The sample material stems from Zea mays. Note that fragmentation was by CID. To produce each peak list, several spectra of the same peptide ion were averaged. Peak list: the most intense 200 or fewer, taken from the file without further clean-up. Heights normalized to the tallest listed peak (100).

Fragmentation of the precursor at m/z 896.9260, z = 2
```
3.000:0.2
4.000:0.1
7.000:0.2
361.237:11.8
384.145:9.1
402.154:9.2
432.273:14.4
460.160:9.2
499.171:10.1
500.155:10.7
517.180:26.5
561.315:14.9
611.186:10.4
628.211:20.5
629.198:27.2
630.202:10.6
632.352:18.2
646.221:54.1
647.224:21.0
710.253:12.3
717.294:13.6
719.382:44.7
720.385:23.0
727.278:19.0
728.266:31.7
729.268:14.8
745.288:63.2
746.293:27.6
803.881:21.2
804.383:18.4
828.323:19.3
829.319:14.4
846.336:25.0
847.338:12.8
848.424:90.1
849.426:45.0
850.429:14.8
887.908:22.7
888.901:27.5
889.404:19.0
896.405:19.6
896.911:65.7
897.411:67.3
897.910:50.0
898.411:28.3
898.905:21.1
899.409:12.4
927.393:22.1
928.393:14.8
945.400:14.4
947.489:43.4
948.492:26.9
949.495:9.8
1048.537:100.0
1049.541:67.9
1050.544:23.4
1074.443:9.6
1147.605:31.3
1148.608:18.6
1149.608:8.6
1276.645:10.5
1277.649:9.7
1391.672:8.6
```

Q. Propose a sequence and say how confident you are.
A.
  DATNDEVTVESAEATLK, probability 0.99

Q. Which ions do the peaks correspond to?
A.
y3	361.237
y4	432.273
y5	561.315
y6	632.352
y7	719.382
y8	848.424
y9	947.489
y10	1048.537
y11	1147.605
y12	1276.645
y13	1391.672
y15^2+	803.881
b4	402.154
b5	517.180
b6	646.221
b7	745.288
b8	846.336
b9	945.400
b10	1074.443
b4-H2O	384.145
b5-H2O	499.171
b5-NH3	500.155
b6-H2O	628.211
b6-NH3	629.198
b7-H2O	727.278
b7-NH3	728.266
b8-H2O	828.323
b9-H2O	927.393
a7	717.294
precursor-H2O^2+	887.908
precursor^2+	896.911
internal TNDE	460.160
b6-NH3 iso1	630.202
b6 iso1	647.224
y7 iso1	720.385
b7-NH3 iso1	729.268
b7 iso1	746.293
y15^2+ iso1	804.383
b8-H2O iso1	829.319
b8 iso1	847.338
y8 iso1	849.426
y8 iso2	850.429
precursor^2+ iso1	897.411
precursor^2+ iso2	897.910
precursor^2+ iso3	898.411
b9-H2O iso1	928.393
y9 iso1	948.492
y9 iso2	949.495
y10 iso1	1049.541
y10 iso2	1050.544
y11 iso1	1148.608
y11 iso2	1149.608
y12 iso1	1277.649